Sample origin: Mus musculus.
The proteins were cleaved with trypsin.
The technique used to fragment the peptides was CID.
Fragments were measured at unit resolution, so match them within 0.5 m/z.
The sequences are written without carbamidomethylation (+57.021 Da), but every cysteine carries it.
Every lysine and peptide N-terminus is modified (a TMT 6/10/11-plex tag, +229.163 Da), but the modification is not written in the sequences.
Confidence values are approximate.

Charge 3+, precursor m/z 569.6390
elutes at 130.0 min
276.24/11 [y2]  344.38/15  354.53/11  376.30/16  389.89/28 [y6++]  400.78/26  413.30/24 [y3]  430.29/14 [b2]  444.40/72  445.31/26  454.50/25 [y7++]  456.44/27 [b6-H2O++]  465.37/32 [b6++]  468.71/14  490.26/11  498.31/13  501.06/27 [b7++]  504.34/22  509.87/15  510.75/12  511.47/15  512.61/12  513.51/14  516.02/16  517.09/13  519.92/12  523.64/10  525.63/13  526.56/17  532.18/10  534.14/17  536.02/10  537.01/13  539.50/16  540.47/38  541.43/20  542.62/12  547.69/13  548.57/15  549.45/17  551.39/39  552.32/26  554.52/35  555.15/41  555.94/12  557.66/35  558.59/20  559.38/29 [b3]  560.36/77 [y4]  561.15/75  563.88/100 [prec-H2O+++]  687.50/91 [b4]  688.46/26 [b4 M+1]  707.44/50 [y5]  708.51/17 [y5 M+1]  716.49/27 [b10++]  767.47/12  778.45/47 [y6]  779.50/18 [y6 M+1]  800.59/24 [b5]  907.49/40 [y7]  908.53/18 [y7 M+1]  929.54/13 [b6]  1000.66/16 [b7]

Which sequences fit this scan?
SLEQIEAFFHTR - near certain

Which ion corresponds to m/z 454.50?
m/z 454.50 corresponds to y7++, i.e. the last 7 residues (EAFFHTR), charge 2+.

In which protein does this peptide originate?
Solute carrier family 2, facilitated glucose transporter member 6 (Slc2a6, Q3UDF0), residues 480 to 491.

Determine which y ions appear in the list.
y2, y3, y4, y5, y6 and y7.